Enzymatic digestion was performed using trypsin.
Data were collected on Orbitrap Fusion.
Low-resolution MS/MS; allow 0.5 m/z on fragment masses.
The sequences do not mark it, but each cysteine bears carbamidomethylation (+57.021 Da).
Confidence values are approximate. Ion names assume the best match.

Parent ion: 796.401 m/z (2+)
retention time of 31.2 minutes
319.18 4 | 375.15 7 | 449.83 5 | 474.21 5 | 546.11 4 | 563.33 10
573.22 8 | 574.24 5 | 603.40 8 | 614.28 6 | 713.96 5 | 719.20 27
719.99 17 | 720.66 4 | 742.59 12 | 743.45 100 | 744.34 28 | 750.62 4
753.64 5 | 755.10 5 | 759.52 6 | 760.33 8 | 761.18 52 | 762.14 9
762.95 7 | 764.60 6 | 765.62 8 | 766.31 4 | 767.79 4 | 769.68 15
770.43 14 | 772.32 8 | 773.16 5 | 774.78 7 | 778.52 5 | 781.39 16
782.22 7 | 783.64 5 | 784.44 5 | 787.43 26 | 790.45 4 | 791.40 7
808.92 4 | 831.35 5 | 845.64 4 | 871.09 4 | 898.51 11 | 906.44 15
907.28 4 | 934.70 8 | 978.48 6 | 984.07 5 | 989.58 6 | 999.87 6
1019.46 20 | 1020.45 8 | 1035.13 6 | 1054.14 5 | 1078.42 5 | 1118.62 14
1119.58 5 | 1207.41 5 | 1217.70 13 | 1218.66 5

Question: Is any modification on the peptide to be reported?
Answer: Yes, oxidation on M1.

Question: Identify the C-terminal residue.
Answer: Arginine [R].

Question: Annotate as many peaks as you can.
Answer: 319.18 = y3; 603.40 = y7; 791.40 = y9; 906.44 = y10; 1019.46 = y11; 1118.62 = y12; 1217.70 = y13; 375.15 = b3; 474.21 = b4; 989.58 = b9; 787.43 = precursor-H2O++; 907.28 = y10 isotope; 1020.45 = y11 isotope; 1119.58 = y12 isotope; 1218.66 = y13 isotope

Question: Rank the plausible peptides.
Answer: {"M(ox)NIVVLDGMGGGIGSR": "almost certain, 99%"}

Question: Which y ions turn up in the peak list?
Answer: y3, y7, y9, y10, y11, y12 and y13.

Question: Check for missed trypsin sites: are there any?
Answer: Zero missed sites.

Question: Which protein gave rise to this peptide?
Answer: DUF3842 family protein (B2M23_08425, A0AAC9QTZ4), residues 1 to 16.

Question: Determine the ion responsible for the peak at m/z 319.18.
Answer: Peak m/z 319.18 -> y3: the last 3 residues (GSR), charge 1+.